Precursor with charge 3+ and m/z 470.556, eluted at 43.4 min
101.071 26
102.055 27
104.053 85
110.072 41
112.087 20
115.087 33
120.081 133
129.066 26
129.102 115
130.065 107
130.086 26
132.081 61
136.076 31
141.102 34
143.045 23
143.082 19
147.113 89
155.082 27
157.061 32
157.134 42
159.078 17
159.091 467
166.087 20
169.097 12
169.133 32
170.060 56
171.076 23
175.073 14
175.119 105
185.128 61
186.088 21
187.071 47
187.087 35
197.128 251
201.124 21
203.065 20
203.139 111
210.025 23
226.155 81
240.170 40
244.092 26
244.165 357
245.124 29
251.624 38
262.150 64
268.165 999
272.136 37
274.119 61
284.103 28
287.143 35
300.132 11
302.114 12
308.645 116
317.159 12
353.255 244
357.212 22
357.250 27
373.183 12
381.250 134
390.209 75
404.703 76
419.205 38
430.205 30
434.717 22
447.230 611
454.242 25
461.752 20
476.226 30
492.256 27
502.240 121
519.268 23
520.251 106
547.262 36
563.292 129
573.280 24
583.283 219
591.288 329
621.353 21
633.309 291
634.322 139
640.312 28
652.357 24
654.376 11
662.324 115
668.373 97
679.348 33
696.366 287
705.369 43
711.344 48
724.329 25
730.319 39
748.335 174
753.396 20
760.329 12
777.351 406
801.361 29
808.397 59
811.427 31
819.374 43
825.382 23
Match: RN[+0.9840]FTAADWGQSR
Match probability: 99%
Formula: C60H88N20O20
Calculated mass: 1408.6484 Da
Backbone bonds with an ion: 10 of 11
Precursor neutral mass: 1408.646 Da
Order not fixed by the main ion series: R1-N2
Ion assignments: 101.071 is imm(Q); 112.087 is imm(R-NH3); 115.087 is int. AA-CO; 120.081 is imm(F); 143.082 is int. AA; 159.078 is int. AD-CO; 159.091 is imm(W); 175.119 is y1; 186.088 is int. GQ; 187.071 is int. AD; 245.124 is y2-NH3; 251.624 is b4-H2O^2; 262.150 is y2; 272.136 is b2; 274.119 is int. DW-CO; 287.143 is b5-H2O^2; 302.114 is int. DW; 308.645 is y5-NH3^2; 317.159 is y5^2; 373.183 is y3-NH3; 390.209 is y3; 419.205 is b3; 430.205 is y4-NH3; 447.230 is y4; 492.256 is a4; 502.240 is b4-H2O; 520.251 is b4; 563.292 is a5; 573.280 is b5-H2O; 591.288 is b5; 633.309 is y5; 662.324 is b6; 730.319 is y6-H2O; 748.335 is y6; 760.329 is b7-NH3; 777.351 is b7; 801.361 is y7-H2O; 819.374 is y7

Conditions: Derived from Homo sapiens. Sample conditions: material: lung tissue; clinical group: lung adenocarcinoma tumor; method: nanoLC-MS/MS, Q Exactive Plus, data-dependent, label-free. Cleaved with trypsin. The method of fragmentation was HCD.